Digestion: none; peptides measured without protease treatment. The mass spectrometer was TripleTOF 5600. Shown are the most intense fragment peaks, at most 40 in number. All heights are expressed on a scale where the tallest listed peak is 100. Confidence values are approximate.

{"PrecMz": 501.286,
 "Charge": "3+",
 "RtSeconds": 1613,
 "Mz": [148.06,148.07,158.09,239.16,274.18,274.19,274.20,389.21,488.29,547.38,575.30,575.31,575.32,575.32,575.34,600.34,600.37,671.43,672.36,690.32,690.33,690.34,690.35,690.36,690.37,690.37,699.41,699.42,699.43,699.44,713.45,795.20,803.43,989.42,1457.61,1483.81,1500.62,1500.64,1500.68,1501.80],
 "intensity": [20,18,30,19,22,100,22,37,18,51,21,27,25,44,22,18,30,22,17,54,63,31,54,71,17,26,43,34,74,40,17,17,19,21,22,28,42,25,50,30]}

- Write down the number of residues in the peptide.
  14 residues in total.

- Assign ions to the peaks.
  274.19 y2 +VR; 389.21 y3 +D; 488.29 y4 +V; 575.32 y5 +S; 690.34 y6 +D; 803.43 y7 +L; 600.34 b6; 699.42 b7 +V; 158.09 y1-NH3; 671.43 a7

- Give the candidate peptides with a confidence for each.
  MKVLAGVLDSVDVR, probability 0.99